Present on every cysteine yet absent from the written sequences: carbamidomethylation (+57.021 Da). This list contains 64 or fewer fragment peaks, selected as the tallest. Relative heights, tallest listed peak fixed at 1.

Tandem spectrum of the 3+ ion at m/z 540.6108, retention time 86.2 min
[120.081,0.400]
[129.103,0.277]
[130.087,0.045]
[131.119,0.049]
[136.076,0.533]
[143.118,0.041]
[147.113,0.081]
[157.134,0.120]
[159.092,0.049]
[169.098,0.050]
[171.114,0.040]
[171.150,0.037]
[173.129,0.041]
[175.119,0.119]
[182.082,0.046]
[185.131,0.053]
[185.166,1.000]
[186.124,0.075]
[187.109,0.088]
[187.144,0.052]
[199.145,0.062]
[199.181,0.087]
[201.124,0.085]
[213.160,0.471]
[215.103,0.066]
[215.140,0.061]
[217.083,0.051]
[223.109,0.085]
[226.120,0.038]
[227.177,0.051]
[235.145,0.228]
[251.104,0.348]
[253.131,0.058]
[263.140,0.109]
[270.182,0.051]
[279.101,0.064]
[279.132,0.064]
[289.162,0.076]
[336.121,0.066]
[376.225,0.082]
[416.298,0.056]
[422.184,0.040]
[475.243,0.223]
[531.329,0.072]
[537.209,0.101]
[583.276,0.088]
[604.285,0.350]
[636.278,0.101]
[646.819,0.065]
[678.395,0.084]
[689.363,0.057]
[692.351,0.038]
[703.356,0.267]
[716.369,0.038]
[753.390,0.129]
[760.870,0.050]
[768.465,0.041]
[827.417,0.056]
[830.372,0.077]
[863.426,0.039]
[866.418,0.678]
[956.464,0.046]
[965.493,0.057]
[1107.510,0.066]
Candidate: VDIGKDEFGDFHLK, probability 90%
Modifications: none; Chemical formula: C74H110N18O23; Error: +7.1 ppm; Share of listed intensity explained: 18%; Bond coverage: 7 of 13; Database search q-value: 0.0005; Measured neutral mass: 1618.811 Da; Specificity: one end was not made by the enzyme
Peak labels: {"imm. F": 120.081, "y1-H2O": 129.103, "y1-NH3": 130.087, "y1": 147.113, "a2": 187.109, "b2": 215.103, "y11++": 646.819, "y12++": 703.356, "y6": 716.369, "y13++": 760.870, "y7": 863.426, "y9": 1107.510}

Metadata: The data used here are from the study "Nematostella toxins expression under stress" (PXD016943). Biological source: Nematostella vectensis. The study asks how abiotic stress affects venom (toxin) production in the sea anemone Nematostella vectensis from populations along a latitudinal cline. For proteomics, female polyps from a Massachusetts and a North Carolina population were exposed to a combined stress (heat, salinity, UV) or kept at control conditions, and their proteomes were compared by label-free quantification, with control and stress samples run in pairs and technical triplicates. Recorded for this sample: material: whole polyps (3 females pooled); strain: North Carolina population; treatment: control (20 °C, normal conditions). The digesting enzyme was trypsin. For these measurements the instrument was Q Exactive and fragmentation was done by HCD.